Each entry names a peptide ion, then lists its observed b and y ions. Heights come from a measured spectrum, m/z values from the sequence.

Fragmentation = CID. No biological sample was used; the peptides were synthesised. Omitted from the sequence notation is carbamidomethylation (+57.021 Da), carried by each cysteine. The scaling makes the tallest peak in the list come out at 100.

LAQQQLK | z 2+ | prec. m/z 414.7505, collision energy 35
147.11 16 <y1> / 185.13 37 <b2> / 260.20 17 <y2> / 322.69 52 <y5(2+)> / 358.21 15 <y6(2+)>
388.26 14 <y3> / 441.25 7 <b4> / 516.31 38 <y4> / 569.30 12 <b5> / 644.37 100 <y5>
682.39 28 <b6> / 715.41 23 <y6>

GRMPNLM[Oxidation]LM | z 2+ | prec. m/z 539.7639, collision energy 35
214.13 3 <b2> / 263.14 18 <y2> / 335.18 1 <b6(2+)> / 345.17 5 <b3> / 408.70 10 <b7(2+)>
410.18 9 <y3> / 442.22 3 <b4> / 465.24 100 <b8(2+)> / 511.25 3 <y8(2+)> / 523.26 4 <y4>
556.27 4 <b5> / 637.30 1 <y5> / 669.35 12 <b6> / 734.36 6 <y6> / 816.39 35 <b7>
865.40 5 <y7> / 929.47 17 <b8>

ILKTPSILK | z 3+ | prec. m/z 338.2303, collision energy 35
147.11 3 <y1> / 187.14 2 <y3(2+)> / 227.18 20 <b2> / 260.20 6 <y2> / 277.19 2 <b5(2+)>
279.19 6 <y5(2+)> / 320.71 9 <b6(2+)> / 329.71 5 <y6(2+)> / 355.27 1 <b3> / 373.28 7 <y3>
377.25 1 <b7(2+)> / 393.76 94 <y7(2+)> / 433.79 1 <b8(2+)> / 450.30 100 <y8(2+)> / 456.32 2 <b4>
460.31 4 <y4> / 553.37 1 <b5> / 557.37 5 <y5> / 640.40 3 <b6> / 658.41 10 <y6>
753.49 1 <b7> / 786.51 1 <y7>

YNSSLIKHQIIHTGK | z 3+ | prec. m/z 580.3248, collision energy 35
204.13 1 <y2> / 221.62 1 <y4(2+)> / 278.11 14 <b2> / 278.17 14 <y5(2+)> / 305.18 3 <y3>
334.71 1 <y6(2+)> / 365.15 3 <b3> / 442.24 3 <y4> / 452.18 1 <b4> / 467.27 8 <y8(2+)>
472.25 3 <b8(2+)> / 531.31 11 <y9(2+)> / 536.28 6 <b9(2+)> / 587.86 3 <y10(2+)> / 592.82 4 <b10(2+)>
644.40 11 <y11(2+)> / 649.37 3 <b11(2+)> / 668.41 7 <y6> / 687.91 15 <y12(2+)> / 717.90 4 <b12(2+)>
731.43 100 <y13(2+)> / 768.42 2 <b13(2+)> / 788.45 25 <y14(2+)> / 796.47 8 <y7> / 796.93 8 <b14(2+)>
806.44 4 <b7> / 933.53 5 <y8> / 943.50 1 <b8> / 1061.62 1 <y9> / 1071.56 1 <b9>
1174.71 1 <y10> / 1184.64 1 <b10> / 1287.79 1 <y11> / 1297.73 1 <b11> / 1434.79 1 <b12>

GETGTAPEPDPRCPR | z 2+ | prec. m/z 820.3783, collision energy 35
272.17 1 <y2> / 288.12 1 <b3> / 345.14 1 <b4> / 432.20 1 <y3> / 446.19 1 <b5>
449.22 1 <y7(2+)> / 517.23 2 <b6> / 562.27 3 <y9(2+)> / 588.30 1 <y4> / 597.79 1 <y10(2+)>
614.28 1 <b7> / 648.31 1 <y11(2+)> / 685.36 100 <y5> / 727.35 9 <y13(2+)> / 733.32 1 <b14(2+)>
743.32 5 <b8> / 791.87 1 <y14(2+)> / 800.38 1 <y6> / 840.37 1 <b9> / 897.44 5 <y7>
955.40 30 <b10> / 1026.48 1 <y8> / 1052.45 1 <b11> / 1123.53 1 <y9> / 1194.57 1 <y10>
1208.55 1 <b12> / 1295.62 1 <y11> / 1352.64 1 <y12> / 1368.58 1 <b13> / 1453.69 1 <y13>